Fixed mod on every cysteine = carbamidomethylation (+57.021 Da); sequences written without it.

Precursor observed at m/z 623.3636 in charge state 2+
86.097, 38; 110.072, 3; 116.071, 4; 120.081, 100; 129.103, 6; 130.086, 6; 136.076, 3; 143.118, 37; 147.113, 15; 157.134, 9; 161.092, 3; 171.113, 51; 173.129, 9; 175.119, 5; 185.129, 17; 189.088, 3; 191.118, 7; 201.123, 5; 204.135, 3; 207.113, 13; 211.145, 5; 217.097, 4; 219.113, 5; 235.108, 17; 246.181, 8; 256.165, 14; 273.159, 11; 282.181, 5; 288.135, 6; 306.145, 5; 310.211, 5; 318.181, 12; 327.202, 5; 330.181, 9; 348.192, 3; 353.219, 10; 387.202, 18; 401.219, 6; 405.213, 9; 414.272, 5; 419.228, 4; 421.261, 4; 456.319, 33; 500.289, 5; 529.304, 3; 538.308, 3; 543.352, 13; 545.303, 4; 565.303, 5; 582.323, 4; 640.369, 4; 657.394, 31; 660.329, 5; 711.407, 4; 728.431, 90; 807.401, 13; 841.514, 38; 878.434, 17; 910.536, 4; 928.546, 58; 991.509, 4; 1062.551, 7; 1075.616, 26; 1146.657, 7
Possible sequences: {"VAFSIANSPLVK": "confident, 99%"}
Formula: C58H96N14O16 | Theoretical neutral mass: 1244.7129 Da | Error: -0.2 ppm | Share of listed intensity explained: 84% | Precursor neutral mass: 1244.713 Da | Stretches of unproven order: P9-L10
Annotation: 86.097 -> imm(L/I), 120.081 -> imm(F), 129.103 -> y1-18, 130.086 -> y1-17, 143.118 -> a2, 147.113 -> y1, 157.134 -> int(IA-28), 171.113 -> b2, 173.129 -> int(SI-28), 185.129 -> int(IA), 191.118 -> int(AF-28), 201.123 -> int(SI), 207.113 -> int(FS-28), 211.145 -> int(PL), 217.097 -> int(FS-18), 219.113 -> int(AF), 235.108 -> int(FS), 246.181 -> y2, 288.135 -> int(AFS-18), 306.145 -> int(AFS), 310.211 -> int(PLV), 318.181 -> b3, 330.181 -> int(FSI-18), 348.192 -> int(FSI), 387.202 -> b4-18, 405.213 -> b4, 419.228 -> int(AFSI), 421.261 -> y8^2, 456.319 -> y4, 500.289 -> b5-18, 529.304 -> y10-18^2, 538.308 -> y10^2, 543.352 -> y5, 640.369 -> y6-17, 657.394 -> y6, 711.407 -> y7-17, 728.431 -> y7, 841.514 -> y8, 910.536 -> y9-18, 928.546 -> y9, 1075.616 -> y10, 1146.657 -> y11

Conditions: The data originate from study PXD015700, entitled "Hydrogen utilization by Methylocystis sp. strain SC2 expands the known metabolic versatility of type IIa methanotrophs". The sample was prepared from Methylocystis hydrogenophila. Proteolytic enzyme: trypsin. Run on Q Exactive.